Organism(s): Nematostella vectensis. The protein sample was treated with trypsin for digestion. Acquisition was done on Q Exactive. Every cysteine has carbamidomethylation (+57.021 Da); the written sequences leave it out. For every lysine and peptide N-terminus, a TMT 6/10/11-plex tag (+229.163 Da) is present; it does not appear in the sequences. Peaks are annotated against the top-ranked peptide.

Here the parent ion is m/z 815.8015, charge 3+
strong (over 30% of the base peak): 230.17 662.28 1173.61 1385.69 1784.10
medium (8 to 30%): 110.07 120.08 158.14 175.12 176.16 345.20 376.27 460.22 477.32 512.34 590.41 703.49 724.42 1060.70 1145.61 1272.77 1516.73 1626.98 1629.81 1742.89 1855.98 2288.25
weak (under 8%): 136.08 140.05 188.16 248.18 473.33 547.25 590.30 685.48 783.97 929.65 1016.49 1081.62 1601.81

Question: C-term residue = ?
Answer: Residue: lysine (K).

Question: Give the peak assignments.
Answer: 376.27 -> y1 +K | 477.32 -> y2 +T | 590.41 -> y3 +L | 703.49 -> y4 +L | 929.65 -> y6 +LL | 1060.70 -> y7 +M | 1272.77 -> y9 +PD | 1784.10 -> y12 +PGK | 345.20 -> b1 +D | 460.22 -> b2 +D | 547.25 -> b3 +S | 662.28 -> b4 +D | 1173.61 -> b7 +PGK | 1385.69 -> b9 +PD | 1516.73 -> b10 +M | 1629.81 -> b11 +L | 1742.89 -> b12 +L | 1855.98 -> b13 +L | 685.48 -> y4-H2O | 1145.61 -> a7 | 1601.81 -> a11 | 512.34 -> PGK internal | 724.42 -> PGKPD internal | 230.17 -> intact tag

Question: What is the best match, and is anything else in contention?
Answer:
#1 DDSDPGKPDMLLLLTK	99%

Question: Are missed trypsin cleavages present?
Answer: Count: 0.